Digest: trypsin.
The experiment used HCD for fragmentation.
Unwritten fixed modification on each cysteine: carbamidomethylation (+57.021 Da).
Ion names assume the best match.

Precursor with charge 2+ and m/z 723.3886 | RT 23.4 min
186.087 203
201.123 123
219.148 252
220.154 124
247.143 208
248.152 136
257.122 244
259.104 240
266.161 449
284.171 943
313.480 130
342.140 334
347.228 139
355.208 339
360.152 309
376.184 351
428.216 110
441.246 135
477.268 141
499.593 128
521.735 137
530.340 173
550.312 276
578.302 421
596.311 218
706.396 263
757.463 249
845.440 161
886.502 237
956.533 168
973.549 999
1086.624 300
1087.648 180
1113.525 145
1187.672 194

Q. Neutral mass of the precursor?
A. Using (m/z − 1.00728) × 2, the mass is 1444.763 Da.

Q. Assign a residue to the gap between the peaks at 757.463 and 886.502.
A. The gap equals 129.039 and corresponds to glutamate (E), which has a residue mass of 129.043.

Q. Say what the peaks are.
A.
y4: 530.340
y6: 757.463
y7: 886.502
y8: 973.549
y9: 1086.624
y10: 1187.672
b3: 259.104
b4: 360.152
y8-NH3: 956.533
b4-H2O: 342.140

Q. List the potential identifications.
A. SGNTLSENLNLRK
Assignment confidence: very high, 99%
Alternatives: none